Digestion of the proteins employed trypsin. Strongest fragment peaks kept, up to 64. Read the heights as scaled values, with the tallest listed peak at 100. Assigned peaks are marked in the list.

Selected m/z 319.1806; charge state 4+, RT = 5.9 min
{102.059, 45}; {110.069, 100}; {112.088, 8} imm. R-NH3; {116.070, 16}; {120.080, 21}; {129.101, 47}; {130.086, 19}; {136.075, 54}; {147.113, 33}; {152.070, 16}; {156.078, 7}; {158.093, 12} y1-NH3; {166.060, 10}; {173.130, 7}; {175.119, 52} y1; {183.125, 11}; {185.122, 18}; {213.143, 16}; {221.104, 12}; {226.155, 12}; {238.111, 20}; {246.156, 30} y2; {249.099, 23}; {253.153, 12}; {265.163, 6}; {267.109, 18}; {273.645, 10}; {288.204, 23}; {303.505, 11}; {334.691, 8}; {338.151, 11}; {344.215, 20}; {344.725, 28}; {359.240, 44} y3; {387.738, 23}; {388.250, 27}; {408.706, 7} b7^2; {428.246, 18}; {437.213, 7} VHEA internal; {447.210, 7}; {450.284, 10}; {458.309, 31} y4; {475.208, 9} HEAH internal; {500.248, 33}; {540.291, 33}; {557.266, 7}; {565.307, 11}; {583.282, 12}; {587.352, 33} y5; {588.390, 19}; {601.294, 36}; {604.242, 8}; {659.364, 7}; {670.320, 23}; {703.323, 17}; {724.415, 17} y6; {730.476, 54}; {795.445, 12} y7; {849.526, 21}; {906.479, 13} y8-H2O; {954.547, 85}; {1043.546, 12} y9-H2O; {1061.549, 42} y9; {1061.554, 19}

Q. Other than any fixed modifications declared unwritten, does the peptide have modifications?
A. Negative.

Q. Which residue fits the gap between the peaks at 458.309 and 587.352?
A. That is a gap of 129.043, so it matches glutamate (E) (residue mass 129.043).

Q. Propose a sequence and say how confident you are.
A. IVHEAHEVLAR
P(correct): 99%

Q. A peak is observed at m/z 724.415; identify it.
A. The peak at m/z 724.415 is the ion y6, which here means the last 6 residues (HEVLAR), charge 1+.

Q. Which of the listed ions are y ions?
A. y1, y2, y3, y4, y5, y6, y7 and y9.

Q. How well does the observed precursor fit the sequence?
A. The expected m/z is 319.1807, making the error -0.5 ppm.